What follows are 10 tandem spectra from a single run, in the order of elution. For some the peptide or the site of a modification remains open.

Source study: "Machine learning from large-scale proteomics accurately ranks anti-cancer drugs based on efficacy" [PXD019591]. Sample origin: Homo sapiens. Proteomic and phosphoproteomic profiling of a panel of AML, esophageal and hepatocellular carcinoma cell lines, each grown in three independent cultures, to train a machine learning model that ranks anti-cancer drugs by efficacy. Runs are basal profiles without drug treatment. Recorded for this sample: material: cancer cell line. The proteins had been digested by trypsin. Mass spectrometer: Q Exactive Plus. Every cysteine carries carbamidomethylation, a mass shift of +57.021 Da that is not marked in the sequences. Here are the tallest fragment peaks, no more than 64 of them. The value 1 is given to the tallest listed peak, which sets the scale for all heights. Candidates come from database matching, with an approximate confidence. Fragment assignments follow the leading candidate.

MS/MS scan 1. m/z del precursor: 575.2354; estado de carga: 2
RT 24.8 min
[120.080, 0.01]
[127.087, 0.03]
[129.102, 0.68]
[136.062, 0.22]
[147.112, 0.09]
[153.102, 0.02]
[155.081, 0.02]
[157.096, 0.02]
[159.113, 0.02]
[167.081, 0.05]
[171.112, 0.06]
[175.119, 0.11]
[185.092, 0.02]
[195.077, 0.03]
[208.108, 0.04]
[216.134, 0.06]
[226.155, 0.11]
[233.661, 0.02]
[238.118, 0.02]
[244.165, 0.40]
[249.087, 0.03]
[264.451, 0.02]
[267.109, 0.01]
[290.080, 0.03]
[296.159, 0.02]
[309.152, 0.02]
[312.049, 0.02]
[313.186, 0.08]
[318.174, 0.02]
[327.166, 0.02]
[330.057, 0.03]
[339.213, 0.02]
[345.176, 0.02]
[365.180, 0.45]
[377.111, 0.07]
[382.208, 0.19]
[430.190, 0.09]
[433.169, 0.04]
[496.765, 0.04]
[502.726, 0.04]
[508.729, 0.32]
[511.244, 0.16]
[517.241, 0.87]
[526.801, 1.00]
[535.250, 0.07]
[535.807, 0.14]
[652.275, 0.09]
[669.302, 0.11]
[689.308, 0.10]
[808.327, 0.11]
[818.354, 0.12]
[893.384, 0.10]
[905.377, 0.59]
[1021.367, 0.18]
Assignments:
ion	m/z
immonium F	120.080
y1-H2O	129.102
y1	147.112
b2	216.134
y2-H2O	226.155
y2	244.165
y3-H3PO4	313.186
b3-H2O	327.166
b3	345.176
internal SEC	377.111
b5	652.275
b7-H3PO4	808.327
b8-H3PO4	905.377
y8	1021.367
Putative peptide: KSECFSS[+79.9663]PK (0.95)

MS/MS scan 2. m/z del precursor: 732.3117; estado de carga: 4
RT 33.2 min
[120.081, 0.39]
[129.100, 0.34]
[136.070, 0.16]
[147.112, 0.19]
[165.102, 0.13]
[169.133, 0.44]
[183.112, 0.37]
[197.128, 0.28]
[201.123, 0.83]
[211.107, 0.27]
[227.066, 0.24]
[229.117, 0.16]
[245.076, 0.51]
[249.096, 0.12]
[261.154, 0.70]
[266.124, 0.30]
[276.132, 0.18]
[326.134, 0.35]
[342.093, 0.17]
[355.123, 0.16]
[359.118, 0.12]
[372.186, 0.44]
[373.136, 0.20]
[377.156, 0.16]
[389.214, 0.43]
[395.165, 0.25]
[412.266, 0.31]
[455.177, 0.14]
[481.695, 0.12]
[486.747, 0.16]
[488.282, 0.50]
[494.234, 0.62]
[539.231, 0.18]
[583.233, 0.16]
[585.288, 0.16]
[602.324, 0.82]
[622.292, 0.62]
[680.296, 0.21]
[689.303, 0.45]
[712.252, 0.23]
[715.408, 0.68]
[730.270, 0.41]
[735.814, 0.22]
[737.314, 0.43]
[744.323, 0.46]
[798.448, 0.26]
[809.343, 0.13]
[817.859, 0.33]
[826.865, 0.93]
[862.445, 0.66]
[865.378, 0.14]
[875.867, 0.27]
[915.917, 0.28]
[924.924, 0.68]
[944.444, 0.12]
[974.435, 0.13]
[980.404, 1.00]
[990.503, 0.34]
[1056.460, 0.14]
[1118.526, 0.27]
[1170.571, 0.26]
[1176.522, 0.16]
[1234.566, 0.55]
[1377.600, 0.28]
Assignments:
ion	m/z
immonium F	120.081
y1-H2O	129.100
y1	147.112
b2-NH3	249.096
b2	266.124
internal DQD	359.118
y9³⁺	377.156
b3	395.165
y3	412.266
b8-H2O²⁺	481.695
b4	494.234
b9²⁺	539.231
b5	622.292
y13-H3PO4²⁺	689.303
b6	737.314
y15-H3PO4²⁺	826.865
b7	865.378
y17-H3PO4²⁺	924.924
b8	980.404
y10-H3PO4	1118.526
b10	1176.522
y13-H3PO4	1377.600
Putative peptide: HQEVQDQDPVFQGSDSSGYQS[+79.9663]DHKK (0.75) / HQEVQDQDPVFQGSDS[+79.9663]SGYQSDHKK (0.10) / HQEVQDQDPVFQGSDSS[+79.9663]GYQSDHKK (0.10)
Too few site-determining ions to place the modification firmly.

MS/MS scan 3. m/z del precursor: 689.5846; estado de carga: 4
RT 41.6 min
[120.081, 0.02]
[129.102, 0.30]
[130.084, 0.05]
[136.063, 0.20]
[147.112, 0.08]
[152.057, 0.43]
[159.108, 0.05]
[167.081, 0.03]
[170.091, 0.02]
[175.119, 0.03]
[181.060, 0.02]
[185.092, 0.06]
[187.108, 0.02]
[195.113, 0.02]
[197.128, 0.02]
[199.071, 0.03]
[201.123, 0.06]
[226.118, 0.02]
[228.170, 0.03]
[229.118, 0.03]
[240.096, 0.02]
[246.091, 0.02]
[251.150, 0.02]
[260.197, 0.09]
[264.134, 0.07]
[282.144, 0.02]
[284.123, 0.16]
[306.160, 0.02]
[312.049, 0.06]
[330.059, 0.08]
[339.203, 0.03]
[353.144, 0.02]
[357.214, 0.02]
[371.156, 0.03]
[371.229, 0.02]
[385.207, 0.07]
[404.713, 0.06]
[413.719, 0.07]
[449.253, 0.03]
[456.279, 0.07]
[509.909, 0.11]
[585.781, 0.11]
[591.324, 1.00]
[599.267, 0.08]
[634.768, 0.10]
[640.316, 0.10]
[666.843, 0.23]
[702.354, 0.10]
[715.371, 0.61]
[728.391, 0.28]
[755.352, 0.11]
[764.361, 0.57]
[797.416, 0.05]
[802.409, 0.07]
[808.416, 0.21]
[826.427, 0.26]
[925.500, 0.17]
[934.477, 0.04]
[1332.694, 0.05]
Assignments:
ion	m/z
y1-H2O	129.102
y1-NH3	130.084
y1	147.112
internal SP-H2O	167.081
internal SP	185.092
internal SV	187.108
internal PP	195.113
internal SI	201.123
internal PQ	226.118
b2	228.170
internal VE	229.118
y2	260.197
internal SPP-H2O	264.134
internal SPP	282.144
internal PAD	284.123
internal KVE-H2O	339.203
internal KVE	357.214
internal PADS	371.156
y3-H2O	371.229
b8-H2O²⁺	404.713
b8²⁺	413.719
b4	456.279
y13³⁺	509.909
internal PADSVE	599.267
y12-H3PO4²⁺	666.843
y13-H3PO4²⁺	715.371
y6	728.391
y13-H2O²⁺	755.352
y13²⁺	764.361
y7-H3PO4	797.416
y15-H3PO4²⁺	802.409
b8-H2O	808.416
b8	826.427
b9	925.500
y8-H3PO4	934.477
y12-H3PO4	1332.694
Putative peptide: VKVEPADSVESSPPSITHS[+79.9663]PQNELK (0.90)

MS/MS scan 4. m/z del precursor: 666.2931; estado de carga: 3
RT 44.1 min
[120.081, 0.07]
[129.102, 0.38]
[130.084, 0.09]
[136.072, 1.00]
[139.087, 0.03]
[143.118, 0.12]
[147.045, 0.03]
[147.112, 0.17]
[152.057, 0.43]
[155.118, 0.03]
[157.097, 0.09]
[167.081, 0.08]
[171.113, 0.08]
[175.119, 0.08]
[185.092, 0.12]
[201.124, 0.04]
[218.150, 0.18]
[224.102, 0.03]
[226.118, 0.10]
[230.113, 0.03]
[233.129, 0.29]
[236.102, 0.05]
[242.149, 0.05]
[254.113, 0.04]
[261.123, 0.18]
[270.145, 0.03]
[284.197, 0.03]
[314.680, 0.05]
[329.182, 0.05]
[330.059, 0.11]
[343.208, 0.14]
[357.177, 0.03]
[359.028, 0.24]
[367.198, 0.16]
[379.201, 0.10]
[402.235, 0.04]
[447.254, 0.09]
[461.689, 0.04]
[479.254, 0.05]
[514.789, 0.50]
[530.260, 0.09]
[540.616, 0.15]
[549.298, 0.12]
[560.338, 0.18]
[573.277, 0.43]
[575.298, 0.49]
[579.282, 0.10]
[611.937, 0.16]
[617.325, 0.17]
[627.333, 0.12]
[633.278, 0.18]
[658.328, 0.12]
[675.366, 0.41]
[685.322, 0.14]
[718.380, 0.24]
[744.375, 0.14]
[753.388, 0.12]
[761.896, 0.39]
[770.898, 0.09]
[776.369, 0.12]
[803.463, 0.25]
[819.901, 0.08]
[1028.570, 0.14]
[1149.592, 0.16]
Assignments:
ion	m/z
y1-H2O	129.102
y1-NH3	130.084
y1	147.112
y2-NH3	201.124
y2	218.150
a2	233.129
b2	261.123
y3-NH3	329.182
y7²⁺	402.235
y4	447.254
y9²⁺	514.789
b5-H3PO4	530.260
y10-H3PO4²⁺	549.298
y5	560.338
y16³⁺	611.937
y6	675.366
y12²⁺	685.322
y14-H3PO4²⁺	776.369
y7	803.463
y9	1028.570
Putative peptide: YPSS[+79.9663]ISSS[+79.9663]PQKDLTQAK (0.75) / YPS[+79.9663]SISSS[+79.9663]PQKDLTQAK (0.10) / none of these (0.15)
Too few site-determining ions to place the modification firmly.

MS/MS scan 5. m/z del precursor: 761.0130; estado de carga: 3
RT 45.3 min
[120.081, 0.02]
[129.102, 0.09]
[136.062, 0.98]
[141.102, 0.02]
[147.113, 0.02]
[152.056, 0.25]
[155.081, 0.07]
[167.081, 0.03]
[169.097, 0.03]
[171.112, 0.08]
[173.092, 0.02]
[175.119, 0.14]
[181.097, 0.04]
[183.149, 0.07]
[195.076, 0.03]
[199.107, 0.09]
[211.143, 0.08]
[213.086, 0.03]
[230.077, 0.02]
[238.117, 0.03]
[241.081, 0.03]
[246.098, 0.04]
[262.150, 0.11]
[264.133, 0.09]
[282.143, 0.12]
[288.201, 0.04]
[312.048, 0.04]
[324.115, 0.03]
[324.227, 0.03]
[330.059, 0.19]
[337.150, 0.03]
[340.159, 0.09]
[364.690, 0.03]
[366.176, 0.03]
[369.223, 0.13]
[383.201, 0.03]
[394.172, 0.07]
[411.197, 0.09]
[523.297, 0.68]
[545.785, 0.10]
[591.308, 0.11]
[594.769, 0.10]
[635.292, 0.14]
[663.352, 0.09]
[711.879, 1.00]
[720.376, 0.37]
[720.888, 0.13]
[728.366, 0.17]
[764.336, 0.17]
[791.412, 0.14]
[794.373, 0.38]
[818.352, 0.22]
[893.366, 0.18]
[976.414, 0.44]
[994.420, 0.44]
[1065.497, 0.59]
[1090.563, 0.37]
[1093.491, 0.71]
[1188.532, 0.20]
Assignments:
ion	m/z
internal PG	155.081
internal PT-CO	171.112
internal TA	173.092
y1	175.119
internal PT-H2O	181.097
internal PT	199.107
y5²⁺	262.150
y3	369.223
y5	523.297
y12-H3PO4²⁺	545.785
y12²⁺	594.769
b4	635.292
y7-H3PO4	663.352
y8-H3PO4	720.376
b5	764.336
y9-H3PO4	791.412
y8	818.352
b6	893.366
b7-H2O	976.414
b7	994.420
a8	1065.497
y12-H3PO4	1090.563
b8	1093.491
y12	1188.532
Putative peptide: RYWEEETVPTTAGAS[+79.9663]PGPPR (0.99)

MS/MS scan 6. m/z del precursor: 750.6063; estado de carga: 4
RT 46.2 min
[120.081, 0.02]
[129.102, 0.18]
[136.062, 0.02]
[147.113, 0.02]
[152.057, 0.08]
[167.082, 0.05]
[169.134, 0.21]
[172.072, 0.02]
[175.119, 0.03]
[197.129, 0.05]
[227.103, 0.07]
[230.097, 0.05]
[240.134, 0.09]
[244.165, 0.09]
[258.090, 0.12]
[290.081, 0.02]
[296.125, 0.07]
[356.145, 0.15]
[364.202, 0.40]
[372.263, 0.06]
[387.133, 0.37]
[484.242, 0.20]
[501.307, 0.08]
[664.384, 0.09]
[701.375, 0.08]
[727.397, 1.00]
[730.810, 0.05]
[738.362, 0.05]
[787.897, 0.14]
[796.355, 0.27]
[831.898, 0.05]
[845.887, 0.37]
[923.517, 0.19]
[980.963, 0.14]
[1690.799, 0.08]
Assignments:
ion	m/z
y1-H2O	129.102
y1	147.113
internal VP-CO	169.134
internal VP	197.129
internal EP	227.103
internal PC-CO	230.097
y2	244.165
internal PC	258.090
internal CE	290.081
internal PEE	356.145
y6²⁺	364.202
y3	372.263
internal PCE	387.133
internal PEEK	484.242
y4	501.307
y6	727.397
b13-H2O²⁺	730.810
b14²⁺	796.355
b15²⁺	845.887
y8	923.517
Putative peptide: AKDTSSEEVNLS[+79.9663]HIVPCEPVPEEKPK (0.25) / AKDTSS[+79.9663]EEVNLSHIVPCEPVPEEKPK (0.25) / AKDTS[+79.9663]SEEVNLSHIVPCEPVPEEKPK (0.25) / AKDT[+79.9663]SSEEVNLSHIVPCEPVPEEKPK (0.15)
Too few site-determining ions to place the modification firmly.

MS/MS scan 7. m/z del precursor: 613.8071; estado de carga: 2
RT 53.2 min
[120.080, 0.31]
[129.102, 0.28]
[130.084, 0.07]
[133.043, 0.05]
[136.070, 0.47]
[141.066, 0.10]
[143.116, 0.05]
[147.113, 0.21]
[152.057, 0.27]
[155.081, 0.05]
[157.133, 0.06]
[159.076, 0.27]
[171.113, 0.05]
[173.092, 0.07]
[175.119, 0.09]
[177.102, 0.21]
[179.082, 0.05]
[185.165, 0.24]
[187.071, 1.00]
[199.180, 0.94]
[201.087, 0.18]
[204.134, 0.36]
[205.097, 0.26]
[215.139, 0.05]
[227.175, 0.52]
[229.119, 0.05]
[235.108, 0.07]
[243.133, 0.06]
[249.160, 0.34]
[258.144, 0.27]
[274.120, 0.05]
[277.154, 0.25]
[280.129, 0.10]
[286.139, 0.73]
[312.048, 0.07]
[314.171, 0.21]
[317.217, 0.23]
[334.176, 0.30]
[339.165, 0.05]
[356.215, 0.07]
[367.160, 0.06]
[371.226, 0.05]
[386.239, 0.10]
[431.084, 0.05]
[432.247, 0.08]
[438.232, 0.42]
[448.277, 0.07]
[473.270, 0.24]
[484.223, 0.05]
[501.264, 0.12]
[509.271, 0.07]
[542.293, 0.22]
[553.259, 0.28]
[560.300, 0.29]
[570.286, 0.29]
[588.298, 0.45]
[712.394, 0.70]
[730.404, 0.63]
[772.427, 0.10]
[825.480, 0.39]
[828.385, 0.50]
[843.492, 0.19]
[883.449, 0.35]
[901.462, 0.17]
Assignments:
ion	m/z
y1-H2O	129.102
y1-NH3	130.084
y1	147.113
a2	159.076
b2	187.071
y2	204.134
a3	258.144
b3	286.139
y3	317.217
internal LGLS	371.226
y4-H3PO4	386.239
b5-H2O	438.232
y5-H3PO4	473.270
y6-H3PO4	560.300
y8-H3PO4	730.404
y8	828.385
y9-H3PO4	843.492
Putative peptide: GEVLGLSSS[+79.9663]LGK (0.70) / GEVLGLSS[+79.9663]SLGK (0.20) / GEVLGLS[+79.9663]SSLGK (0.05)
Too few site-determining ions to place the modification firmly.

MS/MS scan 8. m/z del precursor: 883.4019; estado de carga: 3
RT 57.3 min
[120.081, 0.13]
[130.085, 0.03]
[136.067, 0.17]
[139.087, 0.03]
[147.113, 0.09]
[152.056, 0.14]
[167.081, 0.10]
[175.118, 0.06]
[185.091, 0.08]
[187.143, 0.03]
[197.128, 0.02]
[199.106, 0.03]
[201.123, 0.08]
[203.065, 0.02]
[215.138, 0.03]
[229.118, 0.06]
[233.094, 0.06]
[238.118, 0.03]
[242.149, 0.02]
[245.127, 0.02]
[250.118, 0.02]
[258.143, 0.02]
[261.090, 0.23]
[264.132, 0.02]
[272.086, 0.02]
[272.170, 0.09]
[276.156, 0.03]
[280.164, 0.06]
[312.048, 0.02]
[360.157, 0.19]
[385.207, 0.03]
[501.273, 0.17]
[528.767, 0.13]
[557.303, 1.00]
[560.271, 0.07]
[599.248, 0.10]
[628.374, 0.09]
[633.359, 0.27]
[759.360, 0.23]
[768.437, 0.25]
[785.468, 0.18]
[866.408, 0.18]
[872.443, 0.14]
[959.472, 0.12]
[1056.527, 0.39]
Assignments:
ion	m/z
internal SP-H2O	167.081
y1	175.118
internal SP	185.091
internal TP	199.106
internal LS	201.123
internal SD	203.065
internal EV	229.118
a2	233.094
internal GLS	258.143
b2	261.090
y2	272.170
b3	360.157
internal PSLS	385.207
y10²⁺	528.767
y5	557.303
b5	560.271
y7	759.360
y8	872.443
y9	959.472
y10	1056.527
Putative peptide: MEVLSPAS[+79.9663]PGGLSDGNPSLSDPSTPR (0.60) / MEVLSPASPGGLS[+79.9663]DGNPSLSDPSTPR (0.25) / none of these (0.15)
Too few site-determining ions to place the modification firmly.

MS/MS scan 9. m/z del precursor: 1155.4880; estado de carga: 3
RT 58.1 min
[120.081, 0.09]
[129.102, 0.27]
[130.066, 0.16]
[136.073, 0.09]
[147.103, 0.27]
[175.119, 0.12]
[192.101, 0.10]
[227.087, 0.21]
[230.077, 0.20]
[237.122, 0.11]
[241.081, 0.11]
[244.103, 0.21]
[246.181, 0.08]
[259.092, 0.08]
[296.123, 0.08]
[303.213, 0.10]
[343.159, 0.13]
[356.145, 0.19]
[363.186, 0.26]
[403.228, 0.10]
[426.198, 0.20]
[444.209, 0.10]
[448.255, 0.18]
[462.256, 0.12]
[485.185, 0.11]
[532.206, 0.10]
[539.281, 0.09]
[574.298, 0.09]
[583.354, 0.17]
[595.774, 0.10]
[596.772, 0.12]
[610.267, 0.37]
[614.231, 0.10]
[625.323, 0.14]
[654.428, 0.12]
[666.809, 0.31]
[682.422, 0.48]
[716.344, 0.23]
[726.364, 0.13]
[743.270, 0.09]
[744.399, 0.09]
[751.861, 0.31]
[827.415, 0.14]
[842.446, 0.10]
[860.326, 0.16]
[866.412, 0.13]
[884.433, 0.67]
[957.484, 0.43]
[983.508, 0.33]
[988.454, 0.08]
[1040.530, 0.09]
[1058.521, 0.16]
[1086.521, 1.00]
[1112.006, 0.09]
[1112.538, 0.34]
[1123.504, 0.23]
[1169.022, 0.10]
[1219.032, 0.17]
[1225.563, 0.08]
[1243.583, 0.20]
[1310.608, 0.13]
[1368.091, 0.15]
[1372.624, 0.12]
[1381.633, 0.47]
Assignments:
ion	m/z
y1-H2O	129.102
immonium Y	136.073
internal EE-H2O	241.081
internal EE	259.092
internal EPE	356.145
y3	363.186
y4	462.256
internal EPEE	485.185
b5	583.354
internal PEEEE	614.231
y5	625.323
a6	654.428
b6	682.422
y6	726.364
internal PEEEEE	743.270
y7	827.415
b7	842.446
y8	884.433
b8	957.484
y9	983.508
a9	1058.521
b9	1086.521
y10	1112.538
y11-H2O	1225.563
y11	1243.583
y12	1372.624
b12-H3PO4	1381.633
Putative peptide: RLELAVCDEPS[+79.9663]EPEEEEEMEVGTTYVTDK (0.99)

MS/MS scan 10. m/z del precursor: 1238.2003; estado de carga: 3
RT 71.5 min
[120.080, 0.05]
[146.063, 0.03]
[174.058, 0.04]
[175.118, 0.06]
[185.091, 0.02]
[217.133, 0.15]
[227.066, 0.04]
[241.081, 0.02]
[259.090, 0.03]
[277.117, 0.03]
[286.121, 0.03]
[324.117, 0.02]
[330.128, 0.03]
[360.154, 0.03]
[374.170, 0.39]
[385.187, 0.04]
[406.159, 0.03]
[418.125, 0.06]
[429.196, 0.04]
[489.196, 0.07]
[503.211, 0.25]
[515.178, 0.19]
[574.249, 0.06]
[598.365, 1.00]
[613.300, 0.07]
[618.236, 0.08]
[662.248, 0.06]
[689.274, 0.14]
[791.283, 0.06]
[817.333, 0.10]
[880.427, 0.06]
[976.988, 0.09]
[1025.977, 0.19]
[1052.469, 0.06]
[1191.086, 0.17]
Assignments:
ion	m/z
immonium F	120.080
a1	146.063
b1	174.058
y1	175.118
internal EE-H2O	241.081
internal EE	259.090
internal FE	277.117
internal PGM	286.121
internal EEA	330.128
internal DPF	360.154
internal PFE	374.170
internal PGMV	385.187
internal FEE	406.159
b3	418.125
internal PTTE	429.196
internal EDPF	489.196
internal PFEE	503.211
b4	515.178
internal PFEEA	574.249
y5	598.365
internal PGMVLD	613.300
b5	662.248
internal PFEEAD	689.274
b6	791.283
y7	880.427
y19-H3PO4²⁺	976.988
y19²⁺	1025.977
y9	1052.469
y23-H3PO4²⁺	1191.086
Putative peptide: [+42.0106]-MEDPFEEADQPTTEPGMVLDSVEAGDTT[+79.9663]PPTKR (0.75) / [+42.0106]-MEDPFEEADQPTTEPGMVLDSVEAGDT[+79.9663]TPPTKR (0.15)
Too few site-determining ions to place the modification firmly.